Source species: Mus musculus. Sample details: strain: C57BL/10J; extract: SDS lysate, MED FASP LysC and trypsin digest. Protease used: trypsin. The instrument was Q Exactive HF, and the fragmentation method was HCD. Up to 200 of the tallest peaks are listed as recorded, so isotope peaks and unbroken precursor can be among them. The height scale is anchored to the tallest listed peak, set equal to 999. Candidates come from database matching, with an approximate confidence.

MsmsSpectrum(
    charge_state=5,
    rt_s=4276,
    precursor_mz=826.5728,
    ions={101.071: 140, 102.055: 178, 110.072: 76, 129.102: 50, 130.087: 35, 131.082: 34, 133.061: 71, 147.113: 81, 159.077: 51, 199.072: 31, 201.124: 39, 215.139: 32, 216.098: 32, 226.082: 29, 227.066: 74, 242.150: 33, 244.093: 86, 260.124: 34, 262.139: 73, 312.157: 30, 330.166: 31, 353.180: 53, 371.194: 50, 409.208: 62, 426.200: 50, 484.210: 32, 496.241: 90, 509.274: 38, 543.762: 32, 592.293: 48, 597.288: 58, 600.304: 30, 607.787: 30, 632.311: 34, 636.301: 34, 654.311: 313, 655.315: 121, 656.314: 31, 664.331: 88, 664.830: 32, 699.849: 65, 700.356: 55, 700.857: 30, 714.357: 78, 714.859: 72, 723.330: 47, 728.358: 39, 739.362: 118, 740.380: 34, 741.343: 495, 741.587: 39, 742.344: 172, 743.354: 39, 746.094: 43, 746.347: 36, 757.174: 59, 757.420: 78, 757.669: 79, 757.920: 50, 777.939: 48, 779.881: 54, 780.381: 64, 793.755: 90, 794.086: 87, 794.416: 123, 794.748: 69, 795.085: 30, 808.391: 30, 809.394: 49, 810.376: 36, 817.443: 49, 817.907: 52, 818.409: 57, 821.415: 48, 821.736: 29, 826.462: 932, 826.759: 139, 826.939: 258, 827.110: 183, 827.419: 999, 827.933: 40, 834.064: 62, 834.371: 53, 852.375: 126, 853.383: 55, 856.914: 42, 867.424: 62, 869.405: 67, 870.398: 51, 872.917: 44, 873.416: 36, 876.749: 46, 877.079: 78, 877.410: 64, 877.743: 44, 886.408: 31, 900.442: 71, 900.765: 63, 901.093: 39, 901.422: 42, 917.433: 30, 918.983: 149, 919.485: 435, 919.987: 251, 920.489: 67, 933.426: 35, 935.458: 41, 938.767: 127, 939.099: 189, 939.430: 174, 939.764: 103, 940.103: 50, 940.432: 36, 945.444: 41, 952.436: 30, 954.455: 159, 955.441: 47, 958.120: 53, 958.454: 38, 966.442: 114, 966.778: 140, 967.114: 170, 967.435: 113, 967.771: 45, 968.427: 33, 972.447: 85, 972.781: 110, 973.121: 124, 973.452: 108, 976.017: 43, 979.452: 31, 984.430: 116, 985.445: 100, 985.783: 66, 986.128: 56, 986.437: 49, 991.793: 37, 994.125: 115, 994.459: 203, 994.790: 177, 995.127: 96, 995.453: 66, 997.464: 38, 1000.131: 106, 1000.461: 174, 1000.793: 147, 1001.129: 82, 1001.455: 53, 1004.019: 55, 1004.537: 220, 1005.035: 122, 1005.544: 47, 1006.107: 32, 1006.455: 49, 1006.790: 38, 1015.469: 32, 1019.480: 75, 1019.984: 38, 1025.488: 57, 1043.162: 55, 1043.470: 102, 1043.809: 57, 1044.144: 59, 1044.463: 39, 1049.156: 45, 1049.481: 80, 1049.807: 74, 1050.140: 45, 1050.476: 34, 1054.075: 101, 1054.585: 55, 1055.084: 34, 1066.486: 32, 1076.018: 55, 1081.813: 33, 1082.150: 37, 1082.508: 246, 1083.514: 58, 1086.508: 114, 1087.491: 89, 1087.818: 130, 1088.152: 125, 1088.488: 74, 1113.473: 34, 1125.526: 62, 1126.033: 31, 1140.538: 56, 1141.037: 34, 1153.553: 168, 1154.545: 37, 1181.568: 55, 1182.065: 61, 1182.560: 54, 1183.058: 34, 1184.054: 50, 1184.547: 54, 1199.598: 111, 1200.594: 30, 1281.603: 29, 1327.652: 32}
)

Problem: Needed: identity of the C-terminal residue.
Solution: K (lysine).

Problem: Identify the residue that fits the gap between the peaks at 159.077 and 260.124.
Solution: The peaks are 101.047 apart, matching threonine (T) with residue mass 101.048.

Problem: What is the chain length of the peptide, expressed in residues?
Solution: Its length is 36 residues.

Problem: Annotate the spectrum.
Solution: 147.113 y1+ +K, 262.139 y2+ +D, 409.208 y3+ +F, 496.241 y4+ +S, 597.288 y5+ +T, 654.311 y6+ +G, 741.343 y7+ +S, 869.405 y8+ +Q, 984.430 y9+ +D, 1113.473 y10+ +E, 159.077 b2+ +TG, 260.124 b3+ +T, 714.357 b13++, 779.881 b14++ +M, 872.917 b15++ +W, 1181.568 b20++, 876.749 b22+++ +HE, 938.767 b24+++ +AD, 972.447 b25+++ +T, 1049.156 b27+++ +TE, 1087.491 b28+++ +D, 129.102 y1-H2O+, 130.087 y1-NH3+, 636.301 y6-H2O+, 723.330 y7-H2O+, 852.375 y8-NH3+, 426.200 y8-H2O++, 484.210 y9-NH3++, 131.082 a2+, 101.071 imm(Q), 102.055 imm(E), 110.072 imm(H), 655.315 y6+ 13C, 656.314 y6+ 13C2, 714.859 b13++ 13C, 742.344 y7+ 13C, 743.354 y7+ 13C2, 780.381 b14++ 13C, 853.383 y8-NH3+ 13C, 873.416 b15++ 13C, 877.079 b22+++ 13C, 877.410 b22+++ 13C2, 877.743 b22+++ 13C3, 939.099 b24+++ 13C, 939.430 b24+++ 13C2, 939.764 b24+++ 13C3, 972.781 b25+++ 13C, 973.121 b25+++ 13C2, 973.452 b25+++ 13C3, 1087.818 b28+++ 13C, 1088.152 b28+++ 13C2, 1088.488 b28+++ 13C3, 1182.065 b20++ 13C, 1182.560 b20++ 13C2, 1183.058 b20++ 13C3

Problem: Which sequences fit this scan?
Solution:
1. TGTLTQNRM[Oxidation]TVAHMWFDNQIHEADTTEDQSGTSFDK, 0.95
Probably mixed in: LSELDDRADALQAGASQFESSAAK (3+, m/z 827.40): 201.124 b2+, 330.166 b3+, 592.293 y6+, 739.362 y7+, 867.424 y8+, 900.442 b8+, 954.455 y9+, 1015.469 b9+, 1025.488 y10+, 1082.508 y11+, 1086.508 b10+, 1153.553 y12+, 1199.598 b11+, 1281.603 y13+, 1327.652 b12+